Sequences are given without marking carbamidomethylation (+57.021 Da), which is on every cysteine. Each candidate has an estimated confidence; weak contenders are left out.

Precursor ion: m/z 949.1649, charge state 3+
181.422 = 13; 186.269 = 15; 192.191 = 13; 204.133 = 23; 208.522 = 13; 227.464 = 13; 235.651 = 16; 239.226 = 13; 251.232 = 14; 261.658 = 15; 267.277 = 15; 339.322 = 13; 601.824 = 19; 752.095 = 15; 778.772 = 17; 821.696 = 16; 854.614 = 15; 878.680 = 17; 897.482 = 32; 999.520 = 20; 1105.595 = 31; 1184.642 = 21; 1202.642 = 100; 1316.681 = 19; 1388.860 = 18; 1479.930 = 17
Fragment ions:
1202.642 → y11
897.482 → b9
1105.595 → y10
204.133 → y2
1184.642 → y11-H2O
601.824 → y11++
1316.681 → y12
Rank 1: VPSNFPALAYNIELNPPTEKGFELGK [0.60]; alternatively something else [0.40]
Precursor neutral mass: 2844.473 Da

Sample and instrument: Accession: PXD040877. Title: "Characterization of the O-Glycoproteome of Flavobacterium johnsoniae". Species: Flavobacterium johnsoniae UW101. Cells fractionated into membrane, soluble and culture fluid; SDS-PAGE, 12 gel bands excised, in-gel trypsin digestion; label-free LC-MS/MS on Orbitrap Fusion Lumos. Experimental condition: strain: UW101; extract: SDS-PAGE gel bands, trypsin digest. The proteins were cleaved with trypsin. Acquisition was done on Orbitrap Fusion Lumos.